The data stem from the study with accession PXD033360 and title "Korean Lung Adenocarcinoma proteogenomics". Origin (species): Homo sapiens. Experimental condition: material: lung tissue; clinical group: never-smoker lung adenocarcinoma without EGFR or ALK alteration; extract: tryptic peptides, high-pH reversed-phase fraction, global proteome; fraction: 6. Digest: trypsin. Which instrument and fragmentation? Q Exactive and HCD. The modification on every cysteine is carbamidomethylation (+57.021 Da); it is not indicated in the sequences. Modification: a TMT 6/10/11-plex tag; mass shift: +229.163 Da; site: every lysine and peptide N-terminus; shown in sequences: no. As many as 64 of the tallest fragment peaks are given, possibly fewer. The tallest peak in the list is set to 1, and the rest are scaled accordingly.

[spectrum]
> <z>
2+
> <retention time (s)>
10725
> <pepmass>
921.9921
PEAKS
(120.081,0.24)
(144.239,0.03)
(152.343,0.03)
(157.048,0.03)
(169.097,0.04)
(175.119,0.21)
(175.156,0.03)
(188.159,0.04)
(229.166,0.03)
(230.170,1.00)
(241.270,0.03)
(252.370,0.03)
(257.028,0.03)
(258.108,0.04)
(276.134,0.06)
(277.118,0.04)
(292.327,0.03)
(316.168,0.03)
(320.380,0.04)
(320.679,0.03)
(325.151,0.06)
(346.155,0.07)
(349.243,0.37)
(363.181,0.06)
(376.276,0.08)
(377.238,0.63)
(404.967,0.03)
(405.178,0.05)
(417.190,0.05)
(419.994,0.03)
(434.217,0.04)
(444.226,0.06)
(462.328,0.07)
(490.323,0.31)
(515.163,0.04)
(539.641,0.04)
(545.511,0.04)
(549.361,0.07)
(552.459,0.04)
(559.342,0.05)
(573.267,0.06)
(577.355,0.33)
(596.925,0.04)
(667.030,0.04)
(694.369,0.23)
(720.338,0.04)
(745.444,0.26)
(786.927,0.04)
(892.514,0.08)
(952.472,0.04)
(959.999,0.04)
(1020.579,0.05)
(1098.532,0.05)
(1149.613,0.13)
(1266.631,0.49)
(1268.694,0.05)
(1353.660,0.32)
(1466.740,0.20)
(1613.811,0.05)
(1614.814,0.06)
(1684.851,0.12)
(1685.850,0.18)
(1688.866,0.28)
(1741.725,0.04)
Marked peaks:
175.12 y1+
363.18 y3+
434.22 y4+
694.37 y6+
1098.53 y9+
1266.63 y11+
1353.66 y12+
1466.74 y13+
377.24 b1+
490.32 b2+
577.36 b3+
745.44 b5+
892.51 b6+
1020.58 b7+
1149.61 b8+
346.16 y3-NH3+
417.19 y4-NH3+
559.34 b3-H2O+
349.24 a1+
462.33 a2+
549.36 a3+
169.10 internal PA
258.11 internal QE
276.13 internal FQ
277.12 internal EF
316.17 internal PAF
405.18 internal FQE
444.23 internal PAFQ
573.27 internal PAFQE
720.34 internal PAFQEF
120.08 imm(F)
230.17 cleaved tag
Peptide call: FLSPAFQEFLAGMR
Conf.: almost certain, 99%
Lower-ranked matches: none
Chemical formula: C84[13C]4H132N19[15N]O21S
Monoisotopic mass: 1841.9701 Da
Explained intensity: 77%
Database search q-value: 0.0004
Taxon: Homo sapiens
Measured neutral mass: 1841.970 Da
Order not shown by the fragments: P4-A5, F9-L10, G12-M13